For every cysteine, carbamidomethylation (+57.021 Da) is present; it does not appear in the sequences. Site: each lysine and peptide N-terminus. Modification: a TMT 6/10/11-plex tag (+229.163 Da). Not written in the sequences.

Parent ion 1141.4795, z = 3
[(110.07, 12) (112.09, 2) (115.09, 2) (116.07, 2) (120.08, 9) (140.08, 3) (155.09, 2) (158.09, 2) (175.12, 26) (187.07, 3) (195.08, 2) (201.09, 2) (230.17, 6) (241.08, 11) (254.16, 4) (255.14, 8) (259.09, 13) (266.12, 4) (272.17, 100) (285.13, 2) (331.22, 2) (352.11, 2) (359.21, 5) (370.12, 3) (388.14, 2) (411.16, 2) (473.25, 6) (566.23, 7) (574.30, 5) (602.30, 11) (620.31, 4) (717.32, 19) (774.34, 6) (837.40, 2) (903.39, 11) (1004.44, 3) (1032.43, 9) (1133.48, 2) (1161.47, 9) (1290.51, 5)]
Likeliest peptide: ENEN[Deamidated]GEEEEEEAEFGEEDLFHQQGDPR, 0.90
Mods: deamidation on N4
Intensity explained: 92%
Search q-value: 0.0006
Source protein: Lamin-B2 (LMNB2, Q03252)
Protein positions: 585-611
Observed mass: 3421.417 Da
Labelled peaks:
[(110.07, 12)(H immonium) (112.09, 2)(R-NH3 immonium) (115.09, 2)(none) (116.07, 2)(none) (120.08, 9)(F immonium) (140.08, 3)(none) (155.09, 2)(none) (158.09, 2)(y1-NH3) (175.12, 26)(y1) (187.07, 3)(internal GE) (195.08, 2)(none) (201.09, 2)(internal EA) (230.17, 6)(cleaved tag) (241.08, 11)(internal EE-H2O) (254.16, 4)(y2-H2O) (255.14, 8)(y2-NH3) (259.09, 13)(internal EE) (266.12, 4)(internal HQ) (272.17, 100)(y2) (285.13, 2)(internal FH) (331.22, 2)(a1) (352.11, 2)(none) (359.21, 5)(b1) (370.12, 3)(internal EEE-H2O) (388.14, 2)(internal EEE) (411.16, 2)(none) (473.25, 6)(b2) (566.23, 7)(none) (574.30, 5)(a3) (602.30, 11)(b3) (620.31, 4)(none) (717.32, 19)(b4) (774.34, 6)(b5) (837.40, 2)(y7) (903.39, 11)(b6) (1004.44, 3)(a7) (1032.43, 9)(b7) (1133.48, 2)(a8) (1161.47, 9)(b8) (1290.51, 5)(b9)]

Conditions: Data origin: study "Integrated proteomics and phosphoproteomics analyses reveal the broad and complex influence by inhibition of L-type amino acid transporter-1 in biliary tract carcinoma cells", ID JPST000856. The sample was sourced from Homo sapiens. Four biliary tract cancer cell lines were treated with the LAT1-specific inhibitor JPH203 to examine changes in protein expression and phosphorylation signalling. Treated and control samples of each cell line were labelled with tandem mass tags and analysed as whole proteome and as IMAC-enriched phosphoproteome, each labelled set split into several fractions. The sample: strain: KKU-213; material: biliary tract cancer cells; extract: whole proteome. Proteolysis: trypsin. Instrument | Q Exactive.